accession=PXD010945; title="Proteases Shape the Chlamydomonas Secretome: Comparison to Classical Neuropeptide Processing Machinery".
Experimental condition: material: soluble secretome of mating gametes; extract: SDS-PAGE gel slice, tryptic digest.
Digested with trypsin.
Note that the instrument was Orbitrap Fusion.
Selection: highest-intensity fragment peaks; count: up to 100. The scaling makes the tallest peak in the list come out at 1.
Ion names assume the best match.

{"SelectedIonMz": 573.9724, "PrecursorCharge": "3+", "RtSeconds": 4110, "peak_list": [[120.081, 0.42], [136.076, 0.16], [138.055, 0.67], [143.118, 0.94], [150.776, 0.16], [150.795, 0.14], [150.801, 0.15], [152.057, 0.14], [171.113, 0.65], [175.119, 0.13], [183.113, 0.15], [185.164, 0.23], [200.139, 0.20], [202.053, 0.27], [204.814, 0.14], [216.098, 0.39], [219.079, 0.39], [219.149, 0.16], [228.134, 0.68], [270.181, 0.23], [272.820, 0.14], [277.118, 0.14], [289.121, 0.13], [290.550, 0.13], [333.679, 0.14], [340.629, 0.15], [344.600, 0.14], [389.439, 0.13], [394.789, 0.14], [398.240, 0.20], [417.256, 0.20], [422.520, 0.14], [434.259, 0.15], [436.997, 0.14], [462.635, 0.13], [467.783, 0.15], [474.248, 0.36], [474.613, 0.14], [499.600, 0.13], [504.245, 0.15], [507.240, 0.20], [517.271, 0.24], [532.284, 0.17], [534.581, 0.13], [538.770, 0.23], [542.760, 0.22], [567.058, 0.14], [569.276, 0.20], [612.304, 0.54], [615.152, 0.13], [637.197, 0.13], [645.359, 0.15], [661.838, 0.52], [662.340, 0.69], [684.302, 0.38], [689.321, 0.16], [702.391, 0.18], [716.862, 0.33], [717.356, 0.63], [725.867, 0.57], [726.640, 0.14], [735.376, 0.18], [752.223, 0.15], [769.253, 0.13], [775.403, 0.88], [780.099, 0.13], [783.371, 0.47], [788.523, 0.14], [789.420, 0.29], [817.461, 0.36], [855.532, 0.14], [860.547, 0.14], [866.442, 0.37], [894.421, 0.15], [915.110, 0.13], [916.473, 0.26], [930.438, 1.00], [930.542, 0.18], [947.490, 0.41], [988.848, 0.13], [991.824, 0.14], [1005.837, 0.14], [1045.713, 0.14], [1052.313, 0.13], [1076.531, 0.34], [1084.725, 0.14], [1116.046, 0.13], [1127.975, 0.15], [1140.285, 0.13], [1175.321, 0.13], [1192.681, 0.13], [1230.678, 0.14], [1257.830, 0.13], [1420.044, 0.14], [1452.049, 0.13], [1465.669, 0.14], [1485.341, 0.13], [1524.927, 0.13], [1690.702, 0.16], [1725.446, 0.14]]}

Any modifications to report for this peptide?
No reportable modification.

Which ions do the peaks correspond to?
| m/z | ion |
|---|---|
| 120.081 | imm(F) |
| 143.118 | a2 |
| 171.113 | b2 |
| 270.181 | b3 |
| 398.240 | b4 |
| 417.256 | y3 |
| 474.248 | y9 2+ |
| 504.245 | int. QVFE |
| 517.271 | y14 3+ |
| 532.284 | y4 |
| 538.770 | y10 2+ |
| 612.304 | y11 2+ |
| 661.838 | y12 2+ |
| 662.340 | y12 2+ 13C |
| 702.391 | y6 |
| 716.862 | y13-H2O 2+ |
| 717.356 | y13-NH3 2+ |
| 725.867 | y13 2+ |
| 775.403 | y14 2+ |
| 789.420 | y7 |
| 947.490 | y9 |
| 1076.531 | y10 |

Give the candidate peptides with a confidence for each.
* AVVQVFEGTSGIDNRK 0.99